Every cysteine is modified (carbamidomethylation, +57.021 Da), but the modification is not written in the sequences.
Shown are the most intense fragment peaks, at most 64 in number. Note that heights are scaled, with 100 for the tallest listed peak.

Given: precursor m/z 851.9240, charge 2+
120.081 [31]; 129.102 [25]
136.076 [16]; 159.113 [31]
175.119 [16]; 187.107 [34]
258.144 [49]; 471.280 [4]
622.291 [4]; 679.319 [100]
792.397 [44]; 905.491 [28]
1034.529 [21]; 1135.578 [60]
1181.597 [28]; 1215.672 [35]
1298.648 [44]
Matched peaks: 175.119 -> y1, 622.291 -> y5, 679.319 -> y6, 792.397 -> y7, 905.491 -> y8, 1034.529 -> y9, 1135.578 -> y10, 1298.648 -> y11, 187.107 -> b2, 258.144 -> b3, 159.113 -> a2, 120.081 -> imm(F), 136.076 -> imm(Y)
Call: SVAFYTELLGCTVSR 99%
PTMs: only the fixed ones
Formula: C75H119N19O24S
Precursor mass error: -3.6 ppm
Explained intensity: 84%
Cleavages seen: 10 of 14
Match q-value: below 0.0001
From protein: Ring-cleaving dioxygenase (PP_2568, Q88JS9)
Residues: 22-36
Precursor neutral mass: 1701.833 Da
Residues the ladder does not order: S1-V2, C11-S14

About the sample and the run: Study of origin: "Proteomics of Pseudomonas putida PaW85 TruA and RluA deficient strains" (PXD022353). The sample originates from Pseudomonas putida KT2440. Sample details: strain: PaW85 (KT2440 isogenic); material: whole cells; genotype: rluA deletion; medium: M9 glucose + casamino acids; time: mid-log phase. Peptides were produced with trypsin as the protease. Acquisition was done on LTQ Orbitrap XL.